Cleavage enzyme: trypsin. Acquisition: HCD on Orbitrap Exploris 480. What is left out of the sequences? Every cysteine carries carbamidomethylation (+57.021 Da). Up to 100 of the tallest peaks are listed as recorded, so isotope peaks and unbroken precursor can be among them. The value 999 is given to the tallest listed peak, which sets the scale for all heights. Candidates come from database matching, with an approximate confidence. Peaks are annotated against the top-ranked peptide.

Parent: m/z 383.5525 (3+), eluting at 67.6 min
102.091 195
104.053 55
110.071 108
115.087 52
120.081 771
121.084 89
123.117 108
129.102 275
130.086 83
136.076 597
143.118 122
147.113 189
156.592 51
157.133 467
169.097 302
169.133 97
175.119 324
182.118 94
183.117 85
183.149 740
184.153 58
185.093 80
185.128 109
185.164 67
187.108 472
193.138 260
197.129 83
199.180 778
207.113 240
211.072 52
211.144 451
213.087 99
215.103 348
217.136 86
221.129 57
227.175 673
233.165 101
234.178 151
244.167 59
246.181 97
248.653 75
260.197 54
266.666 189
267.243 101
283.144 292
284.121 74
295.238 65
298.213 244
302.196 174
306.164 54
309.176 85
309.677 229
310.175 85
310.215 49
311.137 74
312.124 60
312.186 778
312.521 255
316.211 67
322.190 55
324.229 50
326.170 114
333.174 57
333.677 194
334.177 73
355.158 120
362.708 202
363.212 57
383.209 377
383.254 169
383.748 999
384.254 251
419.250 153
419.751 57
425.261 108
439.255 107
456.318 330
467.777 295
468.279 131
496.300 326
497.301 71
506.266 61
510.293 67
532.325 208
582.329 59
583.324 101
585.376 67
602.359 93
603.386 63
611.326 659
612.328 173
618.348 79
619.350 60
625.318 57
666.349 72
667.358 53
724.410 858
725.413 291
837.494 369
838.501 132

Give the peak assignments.
y1 +R 175.119
y2²⁺ +H 156.592
y3 +L 425.261
y4 +A 496.300
y4²⁺ 248.653
y5 +D 611.326
y5²⁺ 306.164
y6 +L 724.410
y6²⁺ 362.708
y7 +L 837.494
y7²⁺ 419.250
y8²⁺ +P 467.777
y8³⁺ 312.186
b2 +VD 215.103
a2 187.108
int. ALH 322.190
int. PLL 324.229
int. DPL 326.170
int. DPLL 439.255
int. PLLDA 510.293
immonium H 110.071
y8³⁺ M+1 312.521
y6²⁺ M+1 363.212
y7²⁺ M+1 419.751
y8²⁺ M+1 468.279
y4 M+1 497.301
y5 M+1 612.328
y6 M+1 725.413
y7 M+1 838.501

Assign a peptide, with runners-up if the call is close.
1. VDPLLDALHR: 99%